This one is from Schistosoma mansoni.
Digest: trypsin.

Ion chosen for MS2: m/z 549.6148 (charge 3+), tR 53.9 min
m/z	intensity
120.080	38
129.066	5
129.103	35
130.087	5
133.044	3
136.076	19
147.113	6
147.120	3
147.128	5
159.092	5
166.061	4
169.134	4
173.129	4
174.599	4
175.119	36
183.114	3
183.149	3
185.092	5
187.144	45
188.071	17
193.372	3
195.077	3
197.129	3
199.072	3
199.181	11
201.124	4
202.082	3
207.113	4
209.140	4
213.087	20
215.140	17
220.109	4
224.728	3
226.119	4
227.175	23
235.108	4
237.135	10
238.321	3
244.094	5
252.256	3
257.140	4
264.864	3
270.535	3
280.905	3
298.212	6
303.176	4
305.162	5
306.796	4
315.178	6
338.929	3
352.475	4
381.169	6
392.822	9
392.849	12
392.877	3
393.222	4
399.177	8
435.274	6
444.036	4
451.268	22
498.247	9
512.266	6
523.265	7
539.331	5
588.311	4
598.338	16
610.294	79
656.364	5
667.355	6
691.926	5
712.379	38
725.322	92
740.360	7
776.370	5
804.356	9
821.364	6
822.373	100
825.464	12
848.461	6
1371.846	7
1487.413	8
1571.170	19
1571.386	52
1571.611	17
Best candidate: TLVHFNLPDSNSFR 99%
Elemental formula: C74H111N21O22 | Calculated mass: 1645.8213 Da | Error: +0.8 ppm | Cleavages seen: 9 of 13 | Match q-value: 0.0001
What each peak is: 175.119 y1 +R | 523.265 y4 +NSF | 610.294 y5 +S | 725.322 y6 +D | 822.373 y7 +P | 215.140 b2 +TL | 451.268 b4 +VH | 598.338 b5 +F | 712.379 b6 +N | 825.464 b7 +L | 305.162 y2-NH3 | 804.356 y7-H2O | 197.129 b2-H2O | 187.144 a2 | 185.092 PD-CO internal | 202.082 SN internal | 207.113 SF-CO internal | 209.140 VH-CO internal | 213.087 PD internal | 235.108 SF internal | 237.135 VH internal | 399.177 HFN internal | 498.247 VHFN internal | 512.266 HFNL internal | 120.080 imm(F)